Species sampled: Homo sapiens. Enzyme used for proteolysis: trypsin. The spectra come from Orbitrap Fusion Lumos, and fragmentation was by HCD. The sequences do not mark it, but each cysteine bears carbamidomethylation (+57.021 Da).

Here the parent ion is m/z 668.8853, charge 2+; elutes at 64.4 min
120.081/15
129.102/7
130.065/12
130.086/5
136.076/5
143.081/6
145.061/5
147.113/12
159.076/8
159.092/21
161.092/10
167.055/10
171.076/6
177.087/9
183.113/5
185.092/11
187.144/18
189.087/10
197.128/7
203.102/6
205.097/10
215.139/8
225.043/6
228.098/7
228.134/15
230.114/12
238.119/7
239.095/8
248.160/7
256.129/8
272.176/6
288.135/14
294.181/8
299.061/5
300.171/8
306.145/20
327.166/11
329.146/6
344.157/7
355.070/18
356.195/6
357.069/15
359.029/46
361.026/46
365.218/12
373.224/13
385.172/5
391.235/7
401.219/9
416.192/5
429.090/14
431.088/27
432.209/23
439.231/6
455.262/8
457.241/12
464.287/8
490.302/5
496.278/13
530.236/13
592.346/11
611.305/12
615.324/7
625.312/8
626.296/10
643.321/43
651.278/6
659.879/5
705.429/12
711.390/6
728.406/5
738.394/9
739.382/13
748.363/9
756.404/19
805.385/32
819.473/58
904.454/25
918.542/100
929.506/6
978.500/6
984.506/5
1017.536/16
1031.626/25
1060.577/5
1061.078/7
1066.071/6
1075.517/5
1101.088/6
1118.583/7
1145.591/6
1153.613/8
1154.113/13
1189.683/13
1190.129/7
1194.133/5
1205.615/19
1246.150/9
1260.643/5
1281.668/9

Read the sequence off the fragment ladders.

Since the precursor at m/z 668.8853 has charge 2+, its neutral mass is 1335.756 Da.

y series, C-terminal residue first, counted from water plus a proton (19.018):
y1 147.113: +128.095 = K
y2 294.181: +147.068 = F
y3 365.218: +71.037 = A
y4 464.287: +99.069 = V
y5 592.346: +128.059 = Q
y6 705.429: +113.083 = L/I
y7 819.473: +114.044 = N
y8 918.542: +99.069 = V
y9 1031.626: +113.084 = L/I
y11 1189.683: +158.057 = tentatively A + S, or G + T, order unknown
How far from the last y ion to MH+? 147.08 = F

b ladder (N-terminus first), start = proton (1.007):
b2 205.097: +204.090 = tentatively F + G, order unknown
b3 306.145: +101.048 = T

Given the precursor mass, the b ion at 205.097 and the y ion at 1189.683 break bonds that are 57.01 apart: G

The assignment is FGTIVNIQVAFK, and calculation gives its mass as 1335.755 Da. The masses do not tell L from I, so that choice is not read from the ladders.

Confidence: 0.99
Annotated peaks: imm F = 120.081, y1-H2O = 129.102, y1-NH3 = 130.086, y1 = 147.113, b2 = 205.097, b3-H2O = 288.135, y2 = 294.181, b3 = 306.145, NIQ internal = 356.195, y3 = 365.218, b4-H2O = 401.219, VNIQ internal = 455.262, y4 = 464.287, y5 = 592.346, precursor-H2O++ = 659.879, y6 = 705.429, y7 = 819.473, y8 = 918.542, y9 = 1031.626, y11 = 1189.683